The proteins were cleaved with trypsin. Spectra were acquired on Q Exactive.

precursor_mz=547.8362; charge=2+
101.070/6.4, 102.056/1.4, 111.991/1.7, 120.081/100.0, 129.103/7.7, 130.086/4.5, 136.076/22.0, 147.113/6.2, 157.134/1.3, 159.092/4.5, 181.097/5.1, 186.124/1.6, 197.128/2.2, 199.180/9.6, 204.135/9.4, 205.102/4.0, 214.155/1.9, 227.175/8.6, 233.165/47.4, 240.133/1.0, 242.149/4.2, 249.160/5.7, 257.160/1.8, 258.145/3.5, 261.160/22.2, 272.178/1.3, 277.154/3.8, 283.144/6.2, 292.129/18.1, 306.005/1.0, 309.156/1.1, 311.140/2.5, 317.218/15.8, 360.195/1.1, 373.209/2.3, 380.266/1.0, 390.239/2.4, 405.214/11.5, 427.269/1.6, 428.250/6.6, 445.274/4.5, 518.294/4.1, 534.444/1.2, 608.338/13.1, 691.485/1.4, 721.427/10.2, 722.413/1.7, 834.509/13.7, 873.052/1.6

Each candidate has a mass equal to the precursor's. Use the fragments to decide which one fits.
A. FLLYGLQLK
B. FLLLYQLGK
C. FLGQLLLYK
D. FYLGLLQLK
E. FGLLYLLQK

Best fit: B
The matched b and y ions number 4 for A, 8 for B, 3 for C, 2 for D and 1 for E.

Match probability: 0.99
Ion assignments:
mz,ion
120.081,F immonium
233.165,a(2)
261.160,b(2)
136.076,Y immonium
292.129,int(YQ)
317.218,y(3)
834.509,y(7)
608.338,y(5)
405.214,int(LYQ)
721.427,y(6)
199.180,int(LL-CO)
204.135,y(2)
227.175,int(LL)
129.103,y(1)-H2O
428.250,y(4)-NH3
101.070,Q immonium
147.113,y(1)
249.160,int(LY-CO)
130.086,y(1)-NH3
445.274,y(4)
242.149,int(QL)
518.294,int(LLYQ)
277.154,int(LY)
390.239,int(LLY)
214.155,int(QL-CO)
427.269,y(4)-H2O
186.124,y(2)-H2O